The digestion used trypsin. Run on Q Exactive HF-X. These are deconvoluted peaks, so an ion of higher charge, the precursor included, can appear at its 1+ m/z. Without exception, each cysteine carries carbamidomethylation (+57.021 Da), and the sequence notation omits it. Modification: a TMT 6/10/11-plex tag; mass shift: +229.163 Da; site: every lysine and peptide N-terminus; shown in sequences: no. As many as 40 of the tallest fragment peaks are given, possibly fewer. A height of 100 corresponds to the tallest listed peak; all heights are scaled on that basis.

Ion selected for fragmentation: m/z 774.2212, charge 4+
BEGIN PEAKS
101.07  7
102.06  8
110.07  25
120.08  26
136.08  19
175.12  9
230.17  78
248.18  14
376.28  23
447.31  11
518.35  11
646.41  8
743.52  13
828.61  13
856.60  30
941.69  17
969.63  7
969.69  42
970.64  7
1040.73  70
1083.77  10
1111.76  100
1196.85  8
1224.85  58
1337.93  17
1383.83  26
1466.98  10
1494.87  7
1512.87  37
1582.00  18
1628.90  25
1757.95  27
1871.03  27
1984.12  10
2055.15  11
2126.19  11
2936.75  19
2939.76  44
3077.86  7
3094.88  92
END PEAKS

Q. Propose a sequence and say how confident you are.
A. GVKLLAALLEDEGGSGRPLLQAAK
Confidence: 0.99

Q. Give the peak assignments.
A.
1111.76	b7
230.17	tag ion
1040.73	b6
1224.85	b8
969.69	b5
1512.87	y13
856.60	b4
1383.83	y12
376.28	y1
1582.00	b11
941.69	a5
1337.93	b9
828.61	a4
743.52	b3
518.35	y3
447.31	y2
1466.98	b10
1083.77	a7
646.41	y4
1196.85	a8
102.06	E immonium
101.07	Q immonium
1494.87	y13-H2O
970.64	y7 13C
969.63	y7